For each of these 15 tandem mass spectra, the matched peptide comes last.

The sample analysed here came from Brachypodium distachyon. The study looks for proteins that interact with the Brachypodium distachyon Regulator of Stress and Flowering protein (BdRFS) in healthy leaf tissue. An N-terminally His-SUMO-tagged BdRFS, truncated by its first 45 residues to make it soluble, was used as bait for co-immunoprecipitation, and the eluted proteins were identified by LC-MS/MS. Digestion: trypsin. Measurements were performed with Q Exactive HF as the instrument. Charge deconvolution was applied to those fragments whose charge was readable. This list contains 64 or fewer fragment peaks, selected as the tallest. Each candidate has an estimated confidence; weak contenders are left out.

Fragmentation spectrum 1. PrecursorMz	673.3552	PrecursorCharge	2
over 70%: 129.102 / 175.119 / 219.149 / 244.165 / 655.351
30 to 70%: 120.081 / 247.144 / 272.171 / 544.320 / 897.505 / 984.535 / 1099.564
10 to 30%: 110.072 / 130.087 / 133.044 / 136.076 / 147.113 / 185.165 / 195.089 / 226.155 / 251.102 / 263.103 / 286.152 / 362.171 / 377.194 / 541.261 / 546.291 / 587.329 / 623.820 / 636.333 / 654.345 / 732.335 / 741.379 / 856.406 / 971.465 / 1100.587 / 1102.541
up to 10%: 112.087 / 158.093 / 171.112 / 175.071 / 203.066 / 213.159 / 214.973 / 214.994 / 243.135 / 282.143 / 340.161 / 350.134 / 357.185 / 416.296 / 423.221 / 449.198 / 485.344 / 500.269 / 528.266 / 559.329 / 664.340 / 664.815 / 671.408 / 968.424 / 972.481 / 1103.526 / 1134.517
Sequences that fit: {"VFDSPEGEKIPK": 0.99}
Calculated monoisotopic mass: 1344.6925 Da
Bonds covered: 8 of 11
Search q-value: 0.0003
Stretches of unproven order: P5-E6, G7-E8, K9-I10
Peak assignments:
120.081	imm F
129.102	y1-H2O
130.087	y1-NH3
147.113	y1
219.149	a2
226.155	y2-H2O
244.165	y2
247.144	b2
350.134	int(FDS)
362.171	b3
449.198	b4
485.344	y4
541.261	int(PEGEK)
623.820	y11++
654.345	int(PEGEKI)
671.408	y6
897.505	y8
984.535	y9
1099.564	y10
1102.541	b10

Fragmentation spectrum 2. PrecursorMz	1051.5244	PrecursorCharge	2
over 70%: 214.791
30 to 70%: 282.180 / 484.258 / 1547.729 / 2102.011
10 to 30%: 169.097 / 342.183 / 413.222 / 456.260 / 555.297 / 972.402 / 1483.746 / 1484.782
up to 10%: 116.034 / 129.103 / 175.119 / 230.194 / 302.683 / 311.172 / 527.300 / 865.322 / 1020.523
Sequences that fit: {"APLMAAPDWEEKEM(+15.99)ALRK": 0.90}
Calculated monoisotopic mass: 2101.0336 Da
Bonds covered: 5 of 17
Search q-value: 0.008
Stretches of unproven order: A1-P2, P7-K18
Peak assignments:
129.103	y1-H2O
169.097	b2
282.180	b3
342.183	int(PLM)
413.222	b4
456.260	a5
484.258	b5
527.300	a6
555.297	b6
1483.746	y12-CH4SO
1547.729	y12

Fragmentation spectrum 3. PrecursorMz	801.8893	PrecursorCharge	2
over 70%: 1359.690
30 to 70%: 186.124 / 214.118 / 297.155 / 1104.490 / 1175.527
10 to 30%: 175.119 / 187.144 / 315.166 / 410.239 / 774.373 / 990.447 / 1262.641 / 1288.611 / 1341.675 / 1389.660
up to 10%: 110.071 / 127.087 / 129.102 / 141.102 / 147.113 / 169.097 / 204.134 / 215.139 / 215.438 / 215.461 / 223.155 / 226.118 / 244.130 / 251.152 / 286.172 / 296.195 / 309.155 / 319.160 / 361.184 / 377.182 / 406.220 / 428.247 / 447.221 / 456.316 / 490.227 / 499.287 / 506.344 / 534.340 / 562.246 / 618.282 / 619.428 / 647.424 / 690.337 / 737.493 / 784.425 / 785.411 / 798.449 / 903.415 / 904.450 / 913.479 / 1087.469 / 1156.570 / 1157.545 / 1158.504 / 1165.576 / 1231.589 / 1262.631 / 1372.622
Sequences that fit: {"NVTIANSEGVQEADR": 0.99}
Calculated monoisotopic mass: 1601.7645 Da
Bonds covered: 11 of 14
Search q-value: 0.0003
Stretches of unproven order: N1-V2, G9-V10, A13-D14
Peak assignments:
175.119	y1
186.124	a2
187.144	int(TI-CO)
214.118	b2
215.139	int(TI)
297.155	b3-H2O
315.166	b3
361.184	y3
410.239	b4-H2O
428.247	b4
490.227	y4
499.287	b5
618.282	y5
774.373	y7
903.415	y8
990.447	y9
1087.469	y10-NH3
1104.490	y10
1158.504	y11-NH3
1175.527	y11
1288.611	y12
1372.622	y13-NH3
1389.660	y13

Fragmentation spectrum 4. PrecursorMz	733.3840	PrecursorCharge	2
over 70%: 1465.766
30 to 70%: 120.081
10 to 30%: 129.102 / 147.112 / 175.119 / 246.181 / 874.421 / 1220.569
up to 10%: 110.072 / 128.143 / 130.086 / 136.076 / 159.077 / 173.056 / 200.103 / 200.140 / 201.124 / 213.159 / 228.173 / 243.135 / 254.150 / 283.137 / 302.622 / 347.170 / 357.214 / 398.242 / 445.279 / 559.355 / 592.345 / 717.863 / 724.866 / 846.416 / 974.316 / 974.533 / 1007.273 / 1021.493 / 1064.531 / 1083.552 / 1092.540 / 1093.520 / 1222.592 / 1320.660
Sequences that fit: {"MREGGPFVFAQVK": 0.90}
Calculated monoisotopic mass: 1464.7548 Da
Bonds covered: 5 of 12
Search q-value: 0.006
Stretches of unproven order: M1-V8
Peak assignments:
120.081	imm F
129.102	y1-H2O
130.086	y1-NH3
147.112	y1
228.173	y2-H2O
246.181	y2
347.170	int(FAQ)
357.214	y3-NH3
445.279	y4
592.345	y5
724.866	parent-NH3++
874.421	b8
1021.493	b9
1064.531	a10
1092.540	b10
1220.569	b11
1465.766	parent

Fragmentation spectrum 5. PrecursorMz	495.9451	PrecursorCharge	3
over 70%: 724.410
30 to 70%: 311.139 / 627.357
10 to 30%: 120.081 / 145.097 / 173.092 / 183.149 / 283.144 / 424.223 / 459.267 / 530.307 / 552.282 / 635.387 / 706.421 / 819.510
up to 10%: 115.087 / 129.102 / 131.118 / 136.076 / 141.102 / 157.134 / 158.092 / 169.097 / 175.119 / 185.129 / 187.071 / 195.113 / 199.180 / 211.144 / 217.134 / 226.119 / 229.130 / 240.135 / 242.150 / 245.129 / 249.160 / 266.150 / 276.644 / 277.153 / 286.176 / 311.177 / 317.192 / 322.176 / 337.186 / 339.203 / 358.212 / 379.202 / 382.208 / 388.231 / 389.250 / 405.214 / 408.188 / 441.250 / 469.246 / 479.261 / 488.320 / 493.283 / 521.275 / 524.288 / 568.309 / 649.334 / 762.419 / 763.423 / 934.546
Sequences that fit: {"FYLQPLPPAAAAAR": 0.99}
Calculated monoisotopic mass: 1484.8140 Da
Bonds covered: 11 of 13
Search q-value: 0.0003
Stretches of unproven order: F1-Y2
Peak assignments:
120.081	imm F
136.076	imm Y
141.102	int(PA-CO)
158.092	y1-NH3
169.097	int(PA)
175.119	y1
183.149	int(PL-CO)
195.113	int(PP)
211.144	int(PL)
226.119	int(QP)
229.130	y2-NH3
240.135	int(PAA)
242.150	int(LQ)
249.160	int(YL-CO)
266.150	int(PPA)
277.153	int(YL)
283.144	a2
311.139	b2
317.192	y3
337.186	int(PPAA)
339.203	int(LQP)
382.208	int(PAAAA)
388.231	y4
405.214	int(YLQ)
424.223	b3
459.267	y5
479.261	int(PPAAAA)
524.288	a4
530.307	y6
552.282	b4
627.357	y7
649.334	b5
724.410	y8
762.419	b6
934.546	y10

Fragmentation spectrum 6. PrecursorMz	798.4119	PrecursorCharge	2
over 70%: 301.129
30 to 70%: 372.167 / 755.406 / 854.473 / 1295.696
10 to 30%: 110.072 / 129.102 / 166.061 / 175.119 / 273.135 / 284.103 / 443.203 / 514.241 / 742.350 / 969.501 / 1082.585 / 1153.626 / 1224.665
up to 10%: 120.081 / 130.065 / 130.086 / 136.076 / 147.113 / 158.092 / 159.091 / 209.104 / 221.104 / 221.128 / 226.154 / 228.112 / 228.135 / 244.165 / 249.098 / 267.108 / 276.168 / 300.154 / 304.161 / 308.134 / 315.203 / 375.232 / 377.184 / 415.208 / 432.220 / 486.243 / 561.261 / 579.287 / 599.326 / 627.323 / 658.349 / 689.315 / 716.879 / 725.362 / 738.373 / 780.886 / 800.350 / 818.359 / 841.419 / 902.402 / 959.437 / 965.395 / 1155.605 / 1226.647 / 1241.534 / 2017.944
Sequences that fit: {"YHAAAIDVPGPEVTR": 0.99}
Calculated monoisotopic mass: 1594.8104 Da
Bonds covered: 12 of 14
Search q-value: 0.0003
Stretches of unproven order: G10-E12
Peak assignments:
110.072	imm H
136.076	imm Y
158.092	y1-NH3
175.119	y1
209.104	int(HA)
273.135	a2
276.168	y2
300.154	int(AID)
301.129	b2
372.167	b3
375.232	y3
415.208	a4
443.203	b4
486.243	a5
514.241	b5
599.326	a6
627.323	b6
658.349	y6
716.879	y14++
738.373	y7-NH3
742.350	b7
755.406	y7
841.419	b8
854.473	y8
969.501	y9
1082.585	y10
1153.626	y11
1224.665	y12
1295.696	y13

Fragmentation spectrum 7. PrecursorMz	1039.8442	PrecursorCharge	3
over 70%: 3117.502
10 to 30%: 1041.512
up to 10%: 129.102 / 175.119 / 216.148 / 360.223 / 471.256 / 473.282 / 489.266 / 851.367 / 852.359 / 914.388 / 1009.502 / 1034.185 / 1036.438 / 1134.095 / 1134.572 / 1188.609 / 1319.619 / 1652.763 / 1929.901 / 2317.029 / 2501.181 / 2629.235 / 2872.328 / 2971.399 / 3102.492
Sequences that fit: {"GRGGSTGYDNAVALPAGGRGDEEELAKENVK": 0.90}
Calculated monoisotopic mass: 3116.5123 Da
Bonds covered: 10 of 30
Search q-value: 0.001
Stretches of unproven order: G1-D9, N10-A11, V12-L14, P15-D21, L25-A26
Peak assignments:
129.102	y1-H2O
360.223	y3
471.256	y4-H2O
489.266	y4
851.367	b9
1036.438	b11
1134.095	y22++
1188.609	y10
1319.619	b14
1929.901	b21
2317.029	b24
2501.181	b26
2629.235	b27
2872.328	b29
2971.399	b30
3117.502	parent

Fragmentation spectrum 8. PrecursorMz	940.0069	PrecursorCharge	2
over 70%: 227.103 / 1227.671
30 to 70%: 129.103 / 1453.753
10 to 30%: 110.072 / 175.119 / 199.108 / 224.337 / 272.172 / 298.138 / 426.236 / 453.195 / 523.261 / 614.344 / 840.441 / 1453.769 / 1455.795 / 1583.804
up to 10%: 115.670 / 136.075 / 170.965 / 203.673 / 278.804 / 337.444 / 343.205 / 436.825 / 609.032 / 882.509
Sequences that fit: {"KAPEPEPTFQILANPAR": 0.90}
Calculated monoisotopic mass: 1877.9999 Da
Bonds covered: 6 of 16
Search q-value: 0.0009
Stretches of unproven order: K1-A2, P3-E4, P5-E6, P7-F9, Q10-N14, P15-A16
Peak assignments:
175.119	y1
298.138	int(APE)
343.205	y3
426.236	b4
453.195	int(PEPE)
614.344	y11++
840.441	y15++
882.509	y8
1227.671	y11
1453.769	y13

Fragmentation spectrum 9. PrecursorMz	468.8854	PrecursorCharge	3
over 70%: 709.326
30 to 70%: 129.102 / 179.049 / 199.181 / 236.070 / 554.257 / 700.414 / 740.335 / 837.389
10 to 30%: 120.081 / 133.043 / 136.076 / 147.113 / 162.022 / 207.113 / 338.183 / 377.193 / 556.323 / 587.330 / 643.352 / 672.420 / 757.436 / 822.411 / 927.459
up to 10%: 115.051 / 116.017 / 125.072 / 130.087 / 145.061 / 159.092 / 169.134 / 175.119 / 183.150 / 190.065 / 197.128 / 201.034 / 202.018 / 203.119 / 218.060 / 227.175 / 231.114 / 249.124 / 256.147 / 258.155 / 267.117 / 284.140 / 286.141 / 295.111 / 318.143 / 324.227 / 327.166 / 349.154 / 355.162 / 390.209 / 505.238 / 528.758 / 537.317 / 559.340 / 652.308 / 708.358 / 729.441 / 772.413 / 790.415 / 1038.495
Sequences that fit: {"GGSFEGGDKEFFK": 0.90}
Calculated monoisotopic mass: 1403.6357 Da
Bonds covered: 4 of 12
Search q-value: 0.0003
Stretches of unproven order: S3-F4, G6-F12
Peak assignments:
115.051	b2
120.081	imm F
129.102	y1-H2O
130.087	y1-NH3
147.113	y1
349.154	b4
528.758	y9++
927.459	y8
1038.495	y9-H2O

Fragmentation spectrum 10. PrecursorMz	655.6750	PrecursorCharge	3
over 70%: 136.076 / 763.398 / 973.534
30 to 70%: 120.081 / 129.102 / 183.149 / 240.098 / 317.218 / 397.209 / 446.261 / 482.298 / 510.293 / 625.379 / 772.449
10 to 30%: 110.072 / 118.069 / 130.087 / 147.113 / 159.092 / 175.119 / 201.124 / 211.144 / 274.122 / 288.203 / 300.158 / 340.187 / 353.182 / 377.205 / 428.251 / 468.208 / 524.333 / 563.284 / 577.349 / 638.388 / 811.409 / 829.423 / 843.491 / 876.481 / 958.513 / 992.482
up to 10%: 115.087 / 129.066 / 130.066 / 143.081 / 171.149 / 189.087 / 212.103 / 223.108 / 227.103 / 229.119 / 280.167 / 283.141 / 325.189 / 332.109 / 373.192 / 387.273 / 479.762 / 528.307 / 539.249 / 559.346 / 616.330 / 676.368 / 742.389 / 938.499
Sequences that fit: {"KHSEFISYPISLWTEK": 0.99}
Calculated monoisotopic mass: 1964.0044 Da
Bonds covered: 9 of 15
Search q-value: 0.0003
Stretches of unproven order: K1-I6, T14-E15
Peak assignments:
110.072	imm H
120.081	imm F
129.102	y1-H2O
130.066	y2-NH3++
130.087	y1-NH3
136.076	imm Y
147.113	y1
159.092	imm W
377.205	y3
563.284	y4
676.368	y5
742.389	b6
763.398	y6
811.409	b7-H2O
829.423	b7
876.481	y7
973.534	y8
992.482	b8

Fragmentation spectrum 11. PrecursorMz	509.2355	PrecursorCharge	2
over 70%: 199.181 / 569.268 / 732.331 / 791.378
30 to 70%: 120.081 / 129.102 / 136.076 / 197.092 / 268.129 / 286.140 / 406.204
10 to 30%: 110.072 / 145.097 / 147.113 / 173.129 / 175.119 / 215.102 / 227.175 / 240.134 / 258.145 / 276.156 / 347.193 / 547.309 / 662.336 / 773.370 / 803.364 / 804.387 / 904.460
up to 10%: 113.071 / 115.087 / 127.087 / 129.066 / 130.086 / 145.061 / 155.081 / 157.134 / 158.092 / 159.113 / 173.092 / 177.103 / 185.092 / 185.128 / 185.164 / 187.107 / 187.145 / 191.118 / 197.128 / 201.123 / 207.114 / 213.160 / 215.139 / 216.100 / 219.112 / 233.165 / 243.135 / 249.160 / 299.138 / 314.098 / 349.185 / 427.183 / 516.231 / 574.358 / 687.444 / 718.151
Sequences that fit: {"(+42.01)-ATAYYGSSR": 0.99}
Calculated monoisotopic mass: 1016.4563 Da
Bonds covered: 6 of 8
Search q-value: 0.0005
Stretches of unproven order: A1-T2
Peak assignments:
136.076	imm Y
158.092	y1-NH3
175.119	y1
187.107	a2
197.092	b2-H2O
215.102	b2
258.145	a3
268.129	b3-H2O
286.140	b3
349.185	y3
406.204	y4
569.268	y5
732.331	y6
803.364	y7

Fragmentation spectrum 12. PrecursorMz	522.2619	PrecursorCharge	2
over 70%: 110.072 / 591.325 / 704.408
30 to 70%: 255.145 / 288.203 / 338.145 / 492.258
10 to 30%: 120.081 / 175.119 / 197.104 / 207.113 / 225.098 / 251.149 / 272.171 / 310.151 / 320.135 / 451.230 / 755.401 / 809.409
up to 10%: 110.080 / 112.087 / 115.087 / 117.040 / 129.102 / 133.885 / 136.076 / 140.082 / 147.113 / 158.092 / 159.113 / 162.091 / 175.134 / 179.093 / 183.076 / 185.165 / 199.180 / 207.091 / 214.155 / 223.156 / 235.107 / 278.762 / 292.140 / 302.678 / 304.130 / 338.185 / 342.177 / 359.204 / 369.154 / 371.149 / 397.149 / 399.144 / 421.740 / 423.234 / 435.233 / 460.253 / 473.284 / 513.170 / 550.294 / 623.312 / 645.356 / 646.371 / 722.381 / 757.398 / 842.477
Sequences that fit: {"SFSVYTPSR": 0.85, "none of these": 0.15}
Calculated monoisotopic mass: 1042.5084 Da
Bonds covered: 6 of 8
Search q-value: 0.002
Stretches of unproven order: S1-F2, P7-S8
Peak assignments:
112.087	imm R-NH3
120.081	imm F
136.076	imm Y
158.092	y1-NH3
175.119	y1
207.113	a2
235.107	b2
304.130	b3-H2O
342.177	y3-NH3
359.204	y3
460.253	y4
623.312	y5
722.381	y6
809.409	y7

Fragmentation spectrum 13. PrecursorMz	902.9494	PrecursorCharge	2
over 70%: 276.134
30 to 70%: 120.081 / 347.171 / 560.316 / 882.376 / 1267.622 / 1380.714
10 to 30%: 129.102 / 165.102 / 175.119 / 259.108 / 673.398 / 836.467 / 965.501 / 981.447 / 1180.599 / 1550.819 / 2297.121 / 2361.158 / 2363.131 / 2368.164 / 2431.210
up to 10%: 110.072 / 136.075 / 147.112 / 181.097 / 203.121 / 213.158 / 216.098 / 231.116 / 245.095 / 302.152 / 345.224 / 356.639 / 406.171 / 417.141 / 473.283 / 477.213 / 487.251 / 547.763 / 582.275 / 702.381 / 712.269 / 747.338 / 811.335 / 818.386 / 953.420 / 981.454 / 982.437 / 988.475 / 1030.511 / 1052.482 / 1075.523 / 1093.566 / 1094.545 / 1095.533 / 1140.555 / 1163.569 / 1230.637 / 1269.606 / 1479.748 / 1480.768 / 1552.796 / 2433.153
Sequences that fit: {"VMAC(+57.02)IGELLEEREAGK": 0.90}
Calculated monoisotopic mass: 1803.8859 Da
Bonds covered: 6 of 15
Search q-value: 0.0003
Stretches of unproven order: V1-M2, C4-I5, G6-L9, R12-G15
Peak assignments:
129.102	y1-H2O
147.112	y1
203.121	a2
231.116	b2
302.152	b3
560.316	y5
818.386	y7
1230.637	y11

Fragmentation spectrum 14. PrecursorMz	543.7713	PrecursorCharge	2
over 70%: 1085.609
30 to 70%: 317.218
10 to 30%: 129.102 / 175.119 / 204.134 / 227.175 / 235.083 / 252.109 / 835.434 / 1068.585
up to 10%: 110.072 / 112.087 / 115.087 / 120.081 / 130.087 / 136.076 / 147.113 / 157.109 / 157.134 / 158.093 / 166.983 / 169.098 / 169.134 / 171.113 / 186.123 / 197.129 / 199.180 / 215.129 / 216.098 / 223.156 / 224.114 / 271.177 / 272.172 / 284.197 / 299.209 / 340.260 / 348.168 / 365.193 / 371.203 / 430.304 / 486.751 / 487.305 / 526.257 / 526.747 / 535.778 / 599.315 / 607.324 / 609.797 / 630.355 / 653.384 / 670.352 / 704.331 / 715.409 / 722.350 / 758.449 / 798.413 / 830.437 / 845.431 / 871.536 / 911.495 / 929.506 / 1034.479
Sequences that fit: {"NHLDTLSMR": 0.99}
Calculated monoisotopic mass: 1085.5288 Da
Bonds covered: 5 of 8
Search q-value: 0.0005
Stretches of unproven order: T5-M8
Peak assignments:
110.072	imm H
112.087	imm R-NH3
157.109	y1-H2O
158.093	y1-NH3
175.119	y1
224.114	a2
235.083	b2-NH3
252.109	b2
348.168	b3-NH3
365.193	b3
486.751	y8++
607.324	y5
722.350	y6
835.434	y7

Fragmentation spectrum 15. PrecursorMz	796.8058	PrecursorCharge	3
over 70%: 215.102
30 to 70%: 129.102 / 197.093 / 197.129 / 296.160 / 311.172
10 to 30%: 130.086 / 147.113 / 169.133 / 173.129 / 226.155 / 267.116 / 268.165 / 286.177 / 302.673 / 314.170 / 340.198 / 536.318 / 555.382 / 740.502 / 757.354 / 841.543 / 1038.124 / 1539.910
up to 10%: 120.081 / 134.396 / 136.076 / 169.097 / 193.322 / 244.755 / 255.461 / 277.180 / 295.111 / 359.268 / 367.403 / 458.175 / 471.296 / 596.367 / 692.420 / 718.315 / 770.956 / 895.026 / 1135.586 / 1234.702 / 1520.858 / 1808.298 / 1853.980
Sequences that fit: {"(+42.01)-ATVPVNPKPFLNNLTGKPVIVK": 0.90}
Calculated monoisotopic mass: 2387.3941 Da
Bonds covered: 8 of 21
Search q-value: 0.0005
Stretches of unproven order: A1-T2, P4-K8, P9-L14, G16-K17, P18-V19, I20-V21
Peak assignments:
120.081	imm F
129.102	y1-H2O
130.086	y1-NH3
147.113	y1
169.133	int(VP-CO)
197.093	b2-H2O
197.129	int(VP)
215.102	b2
226.155	int(PK)
286.177	a3
296.160	b3-H2O
311.172	int(PVN)
314.170	b3
340.198	int(NPK)
359.268	y3
536.318	int(PVNPK)
555.382	y5
692.420	y19+++
740.502	y7
841.543	y8
1038.124	y19++
1539.910	y14